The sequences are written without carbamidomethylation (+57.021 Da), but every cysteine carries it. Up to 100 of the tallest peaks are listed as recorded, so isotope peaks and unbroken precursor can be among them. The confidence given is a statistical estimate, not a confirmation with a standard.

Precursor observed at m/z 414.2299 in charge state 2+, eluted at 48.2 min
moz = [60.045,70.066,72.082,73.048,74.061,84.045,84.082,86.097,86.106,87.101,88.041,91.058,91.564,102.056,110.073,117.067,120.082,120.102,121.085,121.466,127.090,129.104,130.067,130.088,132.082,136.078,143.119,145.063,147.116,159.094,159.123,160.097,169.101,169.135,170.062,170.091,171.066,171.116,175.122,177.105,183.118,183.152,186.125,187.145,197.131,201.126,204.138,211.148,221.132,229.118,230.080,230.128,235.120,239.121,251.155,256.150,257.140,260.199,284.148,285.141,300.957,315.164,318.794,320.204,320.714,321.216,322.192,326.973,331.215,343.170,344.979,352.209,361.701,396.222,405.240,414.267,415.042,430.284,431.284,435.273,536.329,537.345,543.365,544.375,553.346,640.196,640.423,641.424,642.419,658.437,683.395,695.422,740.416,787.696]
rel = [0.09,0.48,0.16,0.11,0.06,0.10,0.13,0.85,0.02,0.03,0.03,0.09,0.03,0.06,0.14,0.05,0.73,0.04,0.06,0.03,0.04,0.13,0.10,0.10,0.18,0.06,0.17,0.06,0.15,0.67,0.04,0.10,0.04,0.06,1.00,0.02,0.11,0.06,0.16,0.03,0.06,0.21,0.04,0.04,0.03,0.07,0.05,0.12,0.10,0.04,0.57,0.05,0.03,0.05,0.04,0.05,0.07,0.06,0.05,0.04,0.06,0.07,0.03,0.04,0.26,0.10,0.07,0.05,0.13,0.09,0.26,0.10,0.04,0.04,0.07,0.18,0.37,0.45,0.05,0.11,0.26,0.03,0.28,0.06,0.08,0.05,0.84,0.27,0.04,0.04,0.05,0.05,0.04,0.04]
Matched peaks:
- a1, 60.045
- T immonium, 74.061
- L/I immonium, 86.097
- L/I immonium+i, 87.101
- a2, 117.067
- F immonium, 120.082
- F immonium+i, 121.085
- b2, 145.063
- y1, 175.122
- y2, 322.192
- y6-H2O^2, 361.701
- y3, 435.273
- y4, 536.329
- y5, 683.395
- y6, 740.416
Putative peptide: SGFTIFR
Confidence in the match: very likely
Share of listed intensity explained: 20% | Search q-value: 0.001 | Source protein: Glutamate-rich WD repeat-containing protein 1 (GRWD1, Q9BQ67) | Residues: 436-442

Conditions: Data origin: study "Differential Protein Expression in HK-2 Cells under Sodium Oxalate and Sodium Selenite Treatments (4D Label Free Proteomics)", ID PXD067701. The sample derives from Homo sapiens. Experimental condition: strain: HK-2; material: cells; treatment: sodium oxalate. Cleavage enzyme: trypsin. Run on Q Exactive, fragmented with HCD.